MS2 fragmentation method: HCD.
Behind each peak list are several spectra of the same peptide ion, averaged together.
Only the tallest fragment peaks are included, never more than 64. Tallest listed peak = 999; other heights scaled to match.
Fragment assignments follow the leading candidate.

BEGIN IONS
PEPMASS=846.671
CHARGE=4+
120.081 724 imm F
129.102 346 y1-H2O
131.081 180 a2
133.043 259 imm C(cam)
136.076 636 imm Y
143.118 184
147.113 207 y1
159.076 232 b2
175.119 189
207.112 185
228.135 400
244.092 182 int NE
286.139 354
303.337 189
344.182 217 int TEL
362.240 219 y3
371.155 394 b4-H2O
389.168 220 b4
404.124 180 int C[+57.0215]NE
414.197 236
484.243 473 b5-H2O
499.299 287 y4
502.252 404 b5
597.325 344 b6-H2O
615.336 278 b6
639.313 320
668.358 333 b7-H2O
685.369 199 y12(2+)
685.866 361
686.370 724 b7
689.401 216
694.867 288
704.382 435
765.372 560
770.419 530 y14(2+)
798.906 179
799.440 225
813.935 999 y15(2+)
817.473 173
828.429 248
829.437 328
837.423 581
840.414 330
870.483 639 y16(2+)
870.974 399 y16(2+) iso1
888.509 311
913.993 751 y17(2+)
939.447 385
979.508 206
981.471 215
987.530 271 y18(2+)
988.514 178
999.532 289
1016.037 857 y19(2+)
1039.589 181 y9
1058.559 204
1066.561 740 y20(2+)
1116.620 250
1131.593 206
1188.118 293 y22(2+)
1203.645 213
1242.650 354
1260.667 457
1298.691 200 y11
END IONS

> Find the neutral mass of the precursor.
Neutral mass: 3382.655 Da; formula: (m/z − 1.00728) × 4.

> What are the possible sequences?
SATELLAYC[+57.0215]NETGFSLSGLAMQNELALHSKK
Estimated confidence: almost certain, 99%
Next best: nothing close